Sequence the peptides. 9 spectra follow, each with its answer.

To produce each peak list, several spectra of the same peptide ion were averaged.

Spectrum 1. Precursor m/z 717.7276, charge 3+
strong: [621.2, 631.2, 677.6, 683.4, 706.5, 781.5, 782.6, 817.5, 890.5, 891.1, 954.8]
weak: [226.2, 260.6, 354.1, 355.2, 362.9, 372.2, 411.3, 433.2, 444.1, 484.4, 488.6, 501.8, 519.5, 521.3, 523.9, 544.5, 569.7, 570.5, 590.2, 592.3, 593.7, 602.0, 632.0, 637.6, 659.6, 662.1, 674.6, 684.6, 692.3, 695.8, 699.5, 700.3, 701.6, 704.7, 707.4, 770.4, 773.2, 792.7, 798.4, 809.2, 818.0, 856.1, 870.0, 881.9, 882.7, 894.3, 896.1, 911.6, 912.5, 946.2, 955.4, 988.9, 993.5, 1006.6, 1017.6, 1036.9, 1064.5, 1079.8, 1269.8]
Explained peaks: 488.6 (y8++), 523.9 (y9++), 592.3 (y10++), 621.2 (y11++), 677.6 (y12++), 781.5 (y14++), 890.5 (y16++), 954.8 (y17++), 372.2 (b3+), 519.5 (b4+), 590.2 (b5+), 798.4 (b7+), 911.6 (b8+), 988.9 (b18++), 226.2 (b2-H2O+), 354.1 (b3-H2O+), 704.7 (y13-NH3++ or b13-H2O++), 912.5 (b8+ isotope)
Likeliest peptide: NEQFAHALGHALHRPAILR
ID confidence: 0.99
Lower-ranked matches: none
Formula: C96H151N33O24
Monoisotopic mass: 2150.1610 Da

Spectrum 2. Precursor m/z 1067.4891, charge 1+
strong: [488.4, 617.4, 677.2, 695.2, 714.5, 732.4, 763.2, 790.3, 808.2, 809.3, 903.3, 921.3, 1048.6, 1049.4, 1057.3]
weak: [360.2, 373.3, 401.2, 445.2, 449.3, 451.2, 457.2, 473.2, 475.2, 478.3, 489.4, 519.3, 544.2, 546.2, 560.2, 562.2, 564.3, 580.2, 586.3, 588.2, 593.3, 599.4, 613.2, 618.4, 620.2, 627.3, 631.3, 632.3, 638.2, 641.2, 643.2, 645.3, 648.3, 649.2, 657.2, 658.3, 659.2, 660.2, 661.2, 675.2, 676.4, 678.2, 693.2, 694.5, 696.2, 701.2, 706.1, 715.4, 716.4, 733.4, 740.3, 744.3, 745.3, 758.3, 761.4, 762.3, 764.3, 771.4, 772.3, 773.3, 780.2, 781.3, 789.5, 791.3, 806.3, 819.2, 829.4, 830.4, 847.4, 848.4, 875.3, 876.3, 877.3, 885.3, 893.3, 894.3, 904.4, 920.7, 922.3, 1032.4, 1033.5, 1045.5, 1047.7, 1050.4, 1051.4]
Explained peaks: 373.3 (y3+), 488.4 (y4+), 617.4 (y5+), 732.4 (y6+), 847.4 (y7+), 580.2 (b5+), 695.2 (b6+), 808.2 (b7+), 921.3 (b8+), 829.4 (y7-H2O+), 562.2 (b5-H2O+), 677.2 (b6-H2O+), 790.3 (b7-H2O+), 903.3 (b8-H2O+), 1049.4 (precursor-H2O+), 489.4 (y4+ isotope), 618.4 (y5+ isotope), 678.2 (b6-H2O+ isotope), 696.2 (b6+ isotope), 733.4 (y6+ isotope), 791.3 (b7-H2O+ isotope), 809.3 (b7+ isotope), 830.4 (y7-H2O+ isotope), 848.4 (y7+ isotope), 904.4 (b8-H2O+ isotope), 922.3 (b8+ isotope)
Likeliest peptide: GYDDEDILK
ID confidence: 0.99
Lower-ranked matches: none
Formula: C46H70N10O19
Monoisotopic mass: 1066.4819 Da

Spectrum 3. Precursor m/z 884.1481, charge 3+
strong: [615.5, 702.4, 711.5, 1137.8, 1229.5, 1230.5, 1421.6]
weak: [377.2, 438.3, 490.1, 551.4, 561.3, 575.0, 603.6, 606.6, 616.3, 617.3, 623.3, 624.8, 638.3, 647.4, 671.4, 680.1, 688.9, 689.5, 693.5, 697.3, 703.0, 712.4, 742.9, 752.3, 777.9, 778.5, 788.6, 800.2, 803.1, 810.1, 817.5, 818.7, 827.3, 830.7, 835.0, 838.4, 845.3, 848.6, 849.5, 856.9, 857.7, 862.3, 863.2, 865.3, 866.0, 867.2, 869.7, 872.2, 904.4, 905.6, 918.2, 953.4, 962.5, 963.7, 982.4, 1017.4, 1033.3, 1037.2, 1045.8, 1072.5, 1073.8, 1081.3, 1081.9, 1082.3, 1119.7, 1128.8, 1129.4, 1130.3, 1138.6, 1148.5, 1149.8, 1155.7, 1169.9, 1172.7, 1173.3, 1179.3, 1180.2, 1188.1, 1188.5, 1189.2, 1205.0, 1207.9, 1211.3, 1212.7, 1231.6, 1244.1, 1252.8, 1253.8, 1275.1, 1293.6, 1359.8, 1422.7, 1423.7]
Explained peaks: 377.2 (y3+), 490.1 (y4+), 561.3 (y5+), 904.4 (y8+), 1017.4 (y9+), 1229.5 (y11+), 615.5 (y11++), 778.5 (b7+), 962.5 (b9+), 1148.5 (b11+), 1421.6 (b14+), 711.5 (b14++), 1045.8 (b20++), 1081.3 (b21++), 1137.8 (b22++), 1188.5 (b23++), 1252.8 (b24++), 702.4 (b14-H2O++), 1128.8 (b22-H2O++), 817.5 (y7+ or b16++), 905.6 (y8+ isotope), 1230.5 (y11+ isotope), 1422.7 (b14+ isotope)
Likeliest peptide: LNIKPVILAADGSEPDLSQQALTEK
ID confidence: 0.99
Lower-ranked matches: none
Formula: C116H196N30O40
Monoisotopic mass: 2649.4225 Da

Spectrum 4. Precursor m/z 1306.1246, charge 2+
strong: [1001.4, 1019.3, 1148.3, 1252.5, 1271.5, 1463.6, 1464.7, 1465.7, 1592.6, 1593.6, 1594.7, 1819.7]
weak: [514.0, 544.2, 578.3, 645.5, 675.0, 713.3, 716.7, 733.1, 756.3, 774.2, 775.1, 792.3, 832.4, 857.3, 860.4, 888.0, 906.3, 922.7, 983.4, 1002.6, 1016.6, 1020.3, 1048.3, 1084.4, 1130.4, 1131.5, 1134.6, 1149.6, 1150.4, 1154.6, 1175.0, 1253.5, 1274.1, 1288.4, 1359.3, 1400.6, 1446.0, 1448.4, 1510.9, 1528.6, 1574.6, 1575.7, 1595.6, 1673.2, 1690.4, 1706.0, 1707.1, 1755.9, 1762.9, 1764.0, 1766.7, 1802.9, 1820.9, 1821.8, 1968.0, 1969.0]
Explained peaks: 578.3 (y5+), 1084.4 (y9+), 1252.5 (y11+), 1463.6 (y13+), 1592.6 (y14+), 1762.9 (y16+), 1048.3 (y19++), 1154.6 (y21++), 906.3 (b9+), 1019.3 (b10+), 1148.3 (b11+), 1574.6 (y14-H2O+), 774.2 (b7-H2O+), 1001.4 (b10-H2O+), 1130.4 (b11-H2O+), 792.3 (y7+ or b7+), 1819.7 (y17+ or b17+), 1002.6 (b10-H2O+ isotope), 1020.3 (b10+ isotope), 1131.5 (b11-H2O+ isotope), 1253.5 (y11+ isotope), 1464.7 (y13+ isotope), 1593.6 (y14+ isotope), 1764.0 (y16+ isotope)
Likeliest peptide: GMDVLEFGGIEPNPAYETLM(+15.99)NAVK
ID confidence: 0.99
Lower-ranked matches: none
Formula: C115H179N27O38S2
Monoisotopic mass: 2610.2346 Da

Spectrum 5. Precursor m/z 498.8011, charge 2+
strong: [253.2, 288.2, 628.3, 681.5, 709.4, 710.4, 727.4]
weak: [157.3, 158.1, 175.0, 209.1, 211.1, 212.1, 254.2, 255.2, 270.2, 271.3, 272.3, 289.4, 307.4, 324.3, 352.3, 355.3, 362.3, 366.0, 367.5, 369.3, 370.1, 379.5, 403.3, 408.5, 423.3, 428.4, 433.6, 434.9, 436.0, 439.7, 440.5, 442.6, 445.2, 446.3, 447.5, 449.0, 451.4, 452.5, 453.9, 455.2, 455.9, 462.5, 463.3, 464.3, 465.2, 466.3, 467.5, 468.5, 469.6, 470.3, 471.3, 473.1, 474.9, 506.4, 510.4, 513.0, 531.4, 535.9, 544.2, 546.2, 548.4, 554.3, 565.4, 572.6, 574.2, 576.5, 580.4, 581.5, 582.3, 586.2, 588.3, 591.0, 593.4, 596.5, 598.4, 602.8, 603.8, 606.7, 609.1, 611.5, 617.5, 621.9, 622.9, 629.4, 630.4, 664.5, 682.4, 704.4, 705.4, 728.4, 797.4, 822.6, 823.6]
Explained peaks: 175.0 (y1+), 288.2 (y2+), 628.3 (y5+), 727.4 (y6+), 270.2 (b2+), 369.3 (b3+), 466.3 (b4+), 580.4 (b5+), 709.4 (b6+), 822.6 (b7+), 158.1 (y1-NH3+), 253.2 (b2-NH3+), 352.3 (b3-NH3+), 370.1 (b3+ isotope), 629.4 (y5+ isotope), 710.4 (b6+ isotope), 728.4 (y6+ isotope), 823.6 (b7+ isotope)
Likeliest peptide: LRVPNEIR
ID confidence: 0.99
Lower-ranked matches: none
Formula: C43H77N15O12
Monoisotopic mass: 995.5876 Da

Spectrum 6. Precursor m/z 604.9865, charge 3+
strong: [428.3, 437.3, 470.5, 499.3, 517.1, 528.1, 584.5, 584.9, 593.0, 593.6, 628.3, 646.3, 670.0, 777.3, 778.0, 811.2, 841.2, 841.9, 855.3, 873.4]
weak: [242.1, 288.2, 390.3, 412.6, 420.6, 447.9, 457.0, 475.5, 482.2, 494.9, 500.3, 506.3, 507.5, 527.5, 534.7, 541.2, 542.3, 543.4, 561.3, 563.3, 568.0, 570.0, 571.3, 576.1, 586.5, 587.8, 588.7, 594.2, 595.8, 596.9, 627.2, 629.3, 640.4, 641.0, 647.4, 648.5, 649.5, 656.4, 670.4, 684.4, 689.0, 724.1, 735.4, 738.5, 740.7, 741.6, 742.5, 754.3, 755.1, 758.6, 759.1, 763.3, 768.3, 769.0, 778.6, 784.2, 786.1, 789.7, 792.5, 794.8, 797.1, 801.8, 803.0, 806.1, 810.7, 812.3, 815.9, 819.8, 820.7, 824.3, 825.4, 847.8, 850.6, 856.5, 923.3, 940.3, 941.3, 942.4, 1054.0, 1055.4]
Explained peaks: 288.2 (y2+), 517.1 (y4+), 646.3 (y5+), 873.4 (y7+), 850.6 (y15++), 242.1 (b2+), 541.2 (b5+), 670.0 (b6+), 784.2 (b7+), 841.2 (b8+), 940.3 (b9+), 584.5 (b11++), 763.3 (b14++), 819.8 (b15++), 647.4 (y5+ isotope)
Likeliest peptide: LQADLENGVNLEQTIR
ID confidence: 0.99
Lower-ranked matches: none
Formula: C76H129N23O28
Monoisotopic mass: 1811.9377 Da

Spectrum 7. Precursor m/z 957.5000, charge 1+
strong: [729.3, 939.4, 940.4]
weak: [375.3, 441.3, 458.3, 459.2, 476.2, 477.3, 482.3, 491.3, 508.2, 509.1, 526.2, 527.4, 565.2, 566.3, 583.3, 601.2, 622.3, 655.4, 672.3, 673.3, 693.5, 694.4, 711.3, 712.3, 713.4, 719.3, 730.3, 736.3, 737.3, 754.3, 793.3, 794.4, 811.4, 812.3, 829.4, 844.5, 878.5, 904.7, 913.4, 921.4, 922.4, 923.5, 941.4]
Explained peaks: 476.2 (y5+), 672.3 (y7+), 729.3 (y8+), 583.3 (b6+), 811.4 (b9+), 711.3 (y8-H2O+), 712.3 (y8-NH3+), 939.4 (precursor-H2O+), 940.4 (precursor-NH3+), 477.3 (y5+ isotope), 673.3 (y7+ isotope), 713.4 (y8-NH3+ isotope), 730.3 (y8+ isotope), 812.3 (b9+ isotope)
Likeliest peptide: LDGPVTGNGK
ID confidence: 0.99
Lower-ranked matches: none
Formula: C40H68N12O15
Monoisotopic mass: 956.4927 Da

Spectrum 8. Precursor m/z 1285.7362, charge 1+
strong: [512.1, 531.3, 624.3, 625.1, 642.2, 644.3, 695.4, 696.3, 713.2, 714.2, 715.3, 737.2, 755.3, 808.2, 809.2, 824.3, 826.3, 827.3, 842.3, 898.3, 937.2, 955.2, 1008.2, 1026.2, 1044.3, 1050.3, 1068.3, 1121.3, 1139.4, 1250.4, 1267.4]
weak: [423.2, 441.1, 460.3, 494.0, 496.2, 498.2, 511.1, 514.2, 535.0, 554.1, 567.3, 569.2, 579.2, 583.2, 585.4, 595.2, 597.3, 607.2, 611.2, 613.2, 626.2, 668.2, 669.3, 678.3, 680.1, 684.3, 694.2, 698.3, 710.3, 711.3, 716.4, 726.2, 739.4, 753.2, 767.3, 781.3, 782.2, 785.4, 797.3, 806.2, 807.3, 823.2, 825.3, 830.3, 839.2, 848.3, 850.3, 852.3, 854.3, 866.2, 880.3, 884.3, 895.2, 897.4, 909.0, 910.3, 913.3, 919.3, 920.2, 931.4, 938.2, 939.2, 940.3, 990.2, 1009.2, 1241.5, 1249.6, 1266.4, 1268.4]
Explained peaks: 531.3 (y5+), 644.3 (y6+), 715.3 (y7+), 830.3 (y8+), 931.4 (y9+), 1044.3 (y10+), 642.2 (b6+), 755.3 (b7+), 826.3 (b8+), 955.2 (b9+), 1068.3 (b10+), 1139.4 (b11+), 913.3 (y9-H2O+), 624.3 (b6-H2O+), 737.2 (b7-H2O+), 808.2 (b8-H2O+), 937.2 (b9-H2O+), 1050.3 (b10-H2O+), 1121.3 (b11-H2O+), 1267.4 (precursor-H2O+), 716.4 (y7+ isotope), 938.2 (b9-H2O+ isotope)
Likeliest peptide: IQLTDAIAELAK
ID confidence: 0.99
Lower-ranked matches: none
Formula: C57H100N14O19
Monoisotopic mass: 1284.7289 Da

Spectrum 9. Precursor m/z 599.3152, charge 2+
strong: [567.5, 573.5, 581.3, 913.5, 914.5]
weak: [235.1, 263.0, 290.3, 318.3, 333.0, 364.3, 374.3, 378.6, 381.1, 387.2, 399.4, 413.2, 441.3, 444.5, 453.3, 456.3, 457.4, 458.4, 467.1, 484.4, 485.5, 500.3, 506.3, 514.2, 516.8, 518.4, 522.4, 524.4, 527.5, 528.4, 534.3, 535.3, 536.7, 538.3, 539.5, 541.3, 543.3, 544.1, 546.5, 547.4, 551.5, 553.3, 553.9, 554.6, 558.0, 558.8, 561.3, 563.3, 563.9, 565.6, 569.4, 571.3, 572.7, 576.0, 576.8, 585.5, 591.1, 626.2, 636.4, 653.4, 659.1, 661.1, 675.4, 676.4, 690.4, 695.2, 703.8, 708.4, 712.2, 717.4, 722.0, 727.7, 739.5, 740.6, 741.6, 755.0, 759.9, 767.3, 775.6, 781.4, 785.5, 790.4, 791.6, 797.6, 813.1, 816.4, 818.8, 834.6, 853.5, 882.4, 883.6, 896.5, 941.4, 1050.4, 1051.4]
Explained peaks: 458.4 (y4+), 816.4 (y7+), 913.5 (y8+), 853.5 (b7+), 441.3 (y4-NH3+), 914.5 (y8+ isotope)
Likeliest peptide: M(+15.99)HPMLNIAVR
ID confidence: 0.98
Lower-ranked matches: none
Formula: C51H88N16O13S2
Monoisotopic mass: 1196.6158 Da

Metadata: The sample material stems from Escherichia coli. Precursors were fragmented using CID. Fragment masses are of low resolution, good to about 0.5 m/z.